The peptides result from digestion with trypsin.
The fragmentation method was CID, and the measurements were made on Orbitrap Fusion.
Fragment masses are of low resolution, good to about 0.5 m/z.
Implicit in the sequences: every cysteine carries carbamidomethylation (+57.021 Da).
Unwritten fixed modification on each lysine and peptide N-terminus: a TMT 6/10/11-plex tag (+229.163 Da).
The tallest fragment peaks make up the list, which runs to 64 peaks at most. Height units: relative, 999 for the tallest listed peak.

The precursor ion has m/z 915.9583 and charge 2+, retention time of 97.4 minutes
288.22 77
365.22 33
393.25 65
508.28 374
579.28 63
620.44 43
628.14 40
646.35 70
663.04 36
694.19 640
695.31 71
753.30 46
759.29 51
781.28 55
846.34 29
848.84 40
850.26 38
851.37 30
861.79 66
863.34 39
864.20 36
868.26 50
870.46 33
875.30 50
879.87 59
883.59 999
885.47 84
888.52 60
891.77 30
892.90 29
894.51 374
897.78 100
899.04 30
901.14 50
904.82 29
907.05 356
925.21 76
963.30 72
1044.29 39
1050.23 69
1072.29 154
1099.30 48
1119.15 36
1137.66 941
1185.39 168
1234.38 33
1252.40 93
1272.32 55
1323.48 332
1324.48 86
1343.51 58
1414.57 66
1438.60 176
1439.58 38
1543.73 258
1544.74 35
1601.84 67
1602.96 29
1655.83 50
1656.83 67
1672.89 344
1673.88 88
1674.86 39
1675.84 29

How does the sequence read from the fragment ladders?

Converting the precursor at m/z 915.9583 (2+) to neutral mass gives 1829.902 Da.

Beginning at water plus a proton (19.018), read the y ions from the C-terminus:
y2 288.22: +269.20 = maybe L/I + R; order not shown
y? 646.35: +358.13 = residues not identified by this step
y? 759.29: +112.94 = L/I
y? 963.30: +204.01 = maybe F + G, or G + M(+15.99); order not shown
y? 1137.66: +174.36 = a mass that would fit S + S
y? 1252.40: +114.74 = D
y? 1323.48: +71.08 = A
y? 1438.60: +115.12 = D
From the final y ion to the full peptide (MH+): 392.31 = Y with the terminal +229.16

b ions in order from the N-terminus, measured from a proton (1.007):
b1 393.25: +392.24 = Y with the terminal +229.16
b2 508.28: +115.03 = D
b3 579.28: +71.00 = A
b4 694.19: +114.91 = D
b5 781.28: +87.09 = S
b6 868.26: +86.98 = S
b7 925.21: +56.95 = G
b8 1072.29: +147.08 = F
b9 1185.39: +113.10 = L/I
b10 1272.32: +86.93 = S
b11 1343.51: +71.19 = A
b12 1414.57: +71.06 = A
b13 1543.73: +129.16 = E
b14 1656.83: +113.10 = L/I
Remainder from the last b ion to MH+ minus water: 156.07 = R

YDADSSGFISAAELR is the matched peptide, and its calculated mass is 1829.900 Da. Caveat: nothing in these steps tells L from I.

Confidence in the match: firm
What each peak is:
- 1137.66: y11
- 694.19: b4
- 508.28: b2
- 907.05: precursor-H2O^2
- 1323.48: y13
- 1543.73: b13
- 1438.60: y14
- 1185.39: b9
- 1072.29: b8
- 1252.40: y12
- 1324.48: y13 isotope
- 288.22: y2
- 925.21: b7
- 963.30: y9
- 695.31: b4 isotope
- 646.35: y6
- 1656.83: b14
- 1414.57: b12
- 393.25: b1
- 579.28: b3
- 888.52: y8-H2O
- 1343.51: b11
- 1272.32: b10
- 781.28: b5
- 759.29: y7
- 868.26: b6
- 753.30: a5
- 628.14: y6-H2O
- 1044.29: a8
- 850.26: b6-H2O
- 1439.58: y14 isotope
- 1544.74: b13 isotope
- 1234.38: y12-H2O
- 365.22: a1